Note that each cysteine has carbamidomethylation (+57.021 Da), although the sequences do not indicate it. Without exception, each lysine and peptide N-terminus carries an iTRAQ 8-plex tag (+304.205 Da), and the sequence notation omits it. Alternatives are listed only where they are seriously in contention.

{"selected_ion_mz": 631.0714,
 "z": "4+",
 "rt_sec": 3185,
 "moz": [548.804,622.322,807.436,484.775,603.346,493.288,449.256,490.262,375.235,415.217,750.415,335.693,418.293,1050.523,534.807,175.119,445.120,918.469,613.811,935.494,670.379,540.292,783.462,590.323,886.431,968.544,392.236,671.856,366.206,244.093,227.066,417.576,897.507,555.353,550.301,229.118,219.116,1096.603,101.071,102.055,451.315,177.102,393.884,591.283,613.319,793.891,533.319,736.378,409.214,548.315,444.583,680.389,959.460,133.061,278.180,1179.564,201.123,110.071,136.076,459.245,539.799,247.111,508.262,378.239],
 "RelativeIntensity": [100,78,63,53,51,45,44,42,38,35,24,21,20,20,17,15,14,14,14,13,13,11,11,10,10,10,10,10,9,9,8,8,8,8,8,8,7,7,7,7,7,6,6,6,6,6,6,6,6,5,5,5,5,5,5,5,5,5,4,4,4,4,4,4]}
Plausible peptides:
1. LHDINAQM[Oxidation]VEDQGFLDSLR | 99%
Modified residues: oxidation on M8; Chemical formula: C101[13C]7H173N30[15N]O36S; Theoretical neutral mass: 2520.2585 Da; Precursor error: -0.8 ppm; Bonds covered: 17 of 18; Protein: AP-2 complex subunit beta (Ap2b1, P62944); Residues: 148-166; Stretches of unproven order: S17-L18
Explained peaks:
y1: 175.12
y3: 375.24
y4: 490.26
y5: 603.35
y6: 750.42
y7: 807.44
y8: 935.49
y9: 1050.52
y10: 1179.56
b1: 418.29
b2: 555.35
b2^2+: 278.18
b3: 670.38
b3^2+: 335.69
b4: 783.46
b4^2+: 392.24
b5: 897.51
b5^2+: 449.26
b6: 968.54
b6^2+: 484.78
b7: 1096.60
b7^2+: 548.80
b8^2+: 622.32
b9^2+: 671.86
b10^2+: 736.38
b11^2+: 793.89
b13^2+: 886.43
y8-NH3: 918.47
y8-H2O^2+: 459.25
b7-H2O^2+: 539.80
b7-NH3^2+: 540.29
b8-H2O^2+: 613.32
b8-NH3^2+: 613.81
SL internal: 201.12
M[Oxidation]V-CO internal: 219.12
DI internal: 229.12
DQ internal: 244.09
M[Oxidation]V internal: 247.11
imm. Q: 101.07
imm. E: 102.06
imm. H: 110.07

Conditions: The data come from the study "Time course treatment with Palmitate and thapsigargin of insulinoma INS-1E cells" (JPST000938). This one is from Rattus rattus. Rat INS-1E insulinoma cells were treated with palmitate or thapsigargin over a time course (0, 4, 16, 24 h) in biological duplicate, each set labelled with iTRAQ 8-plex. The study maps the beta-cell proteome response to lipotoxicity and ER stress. Recorded for this sample: material: INS-1E insulinoma cells; strain: INS-1E. The sample was digested using trypsin. Which instrument and fragmentation? LTQ Orbitrap Velos and HCD.